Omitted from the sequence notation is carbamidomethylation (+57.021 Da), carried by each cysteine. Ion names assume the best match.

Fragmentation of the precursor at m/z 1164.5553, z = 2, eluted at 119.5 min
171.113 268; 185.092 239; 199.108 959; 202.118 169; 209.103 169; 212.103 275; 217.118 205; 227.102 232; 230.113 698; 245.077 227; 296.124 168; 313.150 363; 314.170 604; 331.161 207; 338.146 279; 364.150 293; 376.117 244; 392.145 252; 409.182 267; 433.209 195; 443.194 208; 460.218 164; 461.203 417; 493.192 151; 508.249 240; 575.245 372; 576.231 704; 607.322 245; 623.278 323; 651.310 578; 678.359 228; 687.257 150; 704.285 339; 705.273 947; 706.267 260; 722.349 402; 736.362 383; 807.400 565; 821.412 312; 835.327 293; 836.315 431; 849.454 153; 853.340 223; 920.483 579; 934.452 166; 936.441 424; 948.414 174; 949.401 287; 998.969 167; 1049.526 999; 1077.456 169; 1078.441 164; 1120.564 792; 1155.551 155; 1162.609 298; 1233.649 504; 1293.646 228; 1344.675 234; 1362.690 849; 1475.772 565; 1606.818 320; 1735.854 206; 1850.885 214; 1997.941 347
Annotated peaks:
217.12: y2 +TP
314.17: y3 +P
651.31: y6 +HAE
722.35: y7 +A
821.41: y8 +V
936.44: y9 +D
1049.53: y10 +L
1120.56: y11 +A
1233.65: y12 +L
1362.69: y13 +E
1475.77: y14 +I
1606.82: y15 +M
1735.85: y16 +E
1850.89: y17 +D
1997.94: y18 +F
230.11: b2 +QT
331.16: b3 +T
853.34: b7
199.11: y2-H2O
1344.68: y13-H2O
212.10: b2-H2O
313.15: b3-H2O
460.22: b4-H2O
461.20: b4-NH3
575.25: b5-H2O
576.23: b5-NH3
704.29: b6-H2O
705.27: b6-NH3
835.33: b7-H2O
836.32: b7-NH3
948.41: b8-H2O
949.40: b8-NH3
1077.46: b9-H2O
1078.44: b9-NH3
934.45: b17-H2O(2+)
998.97: b18-H2O(2+)
202.12: a2
1155.55: precursor-H2O(2+)
171.11: int VA
209.10: int AH
227.10: int EP
245.08: int DE
338.15: int HAE
364.15: int TFD
376.12: int DEM
392.15: int FDE
409.18: int AHAE
493.19: int TFDE
Peptide: QTTFDEMIELALDVAHAEPTP
Confidence: 99%
PTMs: none
Chemical formula: C102H158N24O36S
Mass error: -1.3 ppm
Cleavages seen: 16 of 20
Source protein: Purine nucleoside phosphorylase DeoD-type (deoD, Q1D9Z7)
Location: 219-239
Precursor neutral mass: 2327.096 Da

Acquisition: The sample analysed here came from Myxococcus xanthus DK 1622. Conditions of this sample: strain: DK1622 derivative. Proteolysis: trypsin. Instrument: Q Exactive.